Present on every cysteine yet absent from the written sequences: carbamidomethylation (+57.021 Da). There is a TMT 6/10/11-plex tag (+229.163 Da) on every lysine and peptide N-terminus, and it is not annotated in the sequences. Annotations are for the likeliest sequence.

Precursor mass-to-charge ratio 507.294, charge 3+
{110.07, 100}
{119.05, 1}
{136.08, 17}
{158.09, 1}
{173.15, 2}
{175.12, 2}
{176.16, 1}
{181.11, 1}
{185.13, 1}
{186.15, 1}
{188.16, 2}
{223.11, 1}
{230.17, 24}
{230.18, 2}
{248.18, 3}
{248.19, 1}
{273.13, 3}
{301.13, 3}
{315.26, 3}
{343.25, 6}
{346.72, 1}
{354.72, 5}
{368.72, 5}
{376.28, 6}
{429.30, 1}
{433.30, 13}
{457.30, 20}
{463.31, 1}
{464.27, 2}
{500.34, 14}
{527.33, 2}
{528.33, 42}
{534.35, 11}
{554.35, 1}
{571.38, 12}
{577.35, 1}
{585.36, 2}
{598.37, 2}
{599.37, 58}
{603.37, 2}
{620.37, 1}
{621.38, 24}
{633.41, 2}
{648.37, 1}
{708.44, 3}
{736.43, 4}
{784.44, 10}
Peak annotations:
376.28  y1 +K
433.30  y2 +G
534.35  y3 +T
621.38  y4 +S
784.44  y5 +Y
343.25  b1 +L
457.30  b2 +N
528.33  b3 +A
599.37  b4 +A
736.43  b5 +H
368.72  b5^2+
603.37  y4-18
315.26  a1
429.30  a2
500.34  a3
571.38  a4
708.44  a5
273.13  internal HY-28
301.13  internal HY
110.07  immonium H
136.08  immonium Y
230.17  intact tag
Proposed peptide: LNAAHYSTGK (very high, 99%)
Molecular formula: C62[13C]8H112N16[15N]2O19
Calculated monoisotopic mass: 1518.8560 Da
Bond coverage: 9 of 9
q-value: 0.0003
Species: Homo sapiens

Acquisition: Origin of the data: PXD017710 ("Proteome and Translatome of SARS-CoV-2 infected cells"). Species: Homo sapiens. Sample details: run type: fraction series; material: cells; fraction: 8. Protein digestion was performed with trypsin. The instrument in this experiment was Q Exactive HF; ions were fragmented by HCD.